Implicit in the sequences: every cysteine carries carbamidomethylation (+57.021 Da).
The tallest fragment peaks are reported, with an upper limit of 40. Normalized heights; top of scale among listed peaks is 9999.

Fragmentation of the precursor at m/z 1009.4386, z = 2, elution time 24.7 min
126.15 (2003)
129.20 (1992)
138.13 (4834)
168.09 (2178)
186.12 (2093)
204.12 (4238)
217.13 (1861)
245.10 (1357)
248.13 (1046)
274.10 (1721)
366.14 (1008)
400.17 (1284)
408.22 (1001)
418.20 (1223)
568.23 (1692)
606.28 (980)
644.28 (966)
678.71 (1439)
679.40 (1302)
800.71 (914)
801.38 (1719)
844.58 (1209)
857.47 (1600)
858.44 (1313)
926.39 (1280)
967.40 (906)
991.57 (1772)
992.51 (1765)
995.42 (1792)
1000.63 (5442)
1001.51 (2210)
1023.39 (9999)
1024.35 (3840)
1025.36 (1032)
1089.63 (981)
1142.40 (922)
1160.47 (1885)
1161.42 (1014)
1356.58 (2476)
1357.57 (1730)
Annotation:
248.13  y2 +TK
408.22  y3 +C
568.23  y4 +C
926.39  y8
1023.39  y9 +P
1160.47  y10 +H
1356.58  y12 +PV
678.71  y12(2+)
844.58  y15(2+) +SPF
217.13  b2 +ES
418.20  b4 +NS
995.42  b9
1142.40  y10-H2O
400.17  b4-H2O
644.28  b6-H2O
1000.63  precursor-H2O(2+)
1024.35  y9 M+1
1161.42  y10 M+1
1357.57  y12 M+1
Matches:
  ESNSPFPVHPGTAECCTK (very high, 99%)
PTMs: only the fixed ones; Error: -2.1 ppm; Matched intensity: 53%; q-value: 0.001; Order not fixed by the main ion series: E1-S2, P5-F6, P7-V8, G11-E14, T17-K18

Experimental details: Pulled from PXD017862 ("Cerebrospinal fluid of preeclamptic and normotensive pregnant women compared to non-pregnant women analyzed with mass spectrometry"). Taxonomy: Homo sapiens. The study asks whether pregnancy-related proteins in cerebrospinal fluid are associated with preeclampsia. CSF collected at spinal anesthesia from preeclamptic women, normotensive pregnant women and non-pregnant women was compared by label-free proteomics. Sample details: material: cerebrospinal fluid. The sample was digested using trypsin. The spectra come from Orbitrap Fusion Lumos, and fragmentation was by HCD. Fragment m/z values are accurate only to about 0.5.